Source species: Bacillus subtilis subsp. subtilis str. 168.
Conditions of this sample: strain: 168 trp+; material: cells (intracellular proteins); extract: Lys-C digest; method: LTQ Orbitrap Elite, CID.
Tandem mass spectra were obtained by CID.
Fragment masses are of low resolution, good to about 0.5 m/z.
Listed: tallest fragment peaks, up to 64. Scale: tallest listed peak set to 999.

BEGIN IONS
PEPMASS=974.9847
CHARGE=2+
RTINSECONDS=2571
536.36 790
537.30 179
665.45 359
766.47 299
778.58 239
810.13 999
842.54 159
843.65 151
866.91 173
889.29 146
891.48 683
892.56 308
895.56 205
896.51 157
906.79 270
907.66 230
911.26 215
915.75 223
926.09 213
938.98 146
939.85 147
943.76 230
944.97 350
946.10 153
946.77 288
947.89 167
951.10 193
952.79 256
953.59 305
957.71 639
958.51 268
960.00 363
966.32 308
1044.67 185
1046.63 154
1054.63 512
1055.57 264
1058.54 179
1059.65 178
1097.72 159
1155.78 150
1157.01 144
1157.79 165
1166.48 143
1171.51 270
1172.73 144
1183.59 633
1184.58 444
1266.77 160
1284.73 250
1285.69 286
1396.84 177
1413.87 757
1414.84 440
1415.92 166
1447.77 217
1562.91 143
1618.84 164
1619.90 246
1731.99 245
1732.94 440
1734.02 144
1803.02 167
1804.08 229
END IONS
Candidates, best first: {"RTYDEILYETYNGIAK": "99%"}
Modifications: none
Formula: C88H133N21O29
Calculated mass: 1947.9578 Da
Error: -1.5 ppm
Intensity explained: 51%
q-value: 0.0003
Precursor neutral mass: 1947.955 Da
Stretches of unproven order: R1-D4, E5-I6, N12-G13
Ions assigned:
  810.13 b13^2
  536.36 b4
  1413.87 y12
  891.48 b7
  1183.59 b9
  1054.63 b8
  1184.58 b9+i
  1414.84 y12+i
  665.45 y6
  966.32 p-H2O^2
  892.56 b7+i
  766.47 y7
  1055.57 b8+i
  1284.73 y11 or b10
  1731.99 b14
  778.58 b6
  1804.08 b15+i
  1447.77 b11
  895.56 y8
  537.30 b4+i
  1058.54 y9
  1803.02 b15
  1618.84 b13
  1266.77 y11-H2O or b10-H2O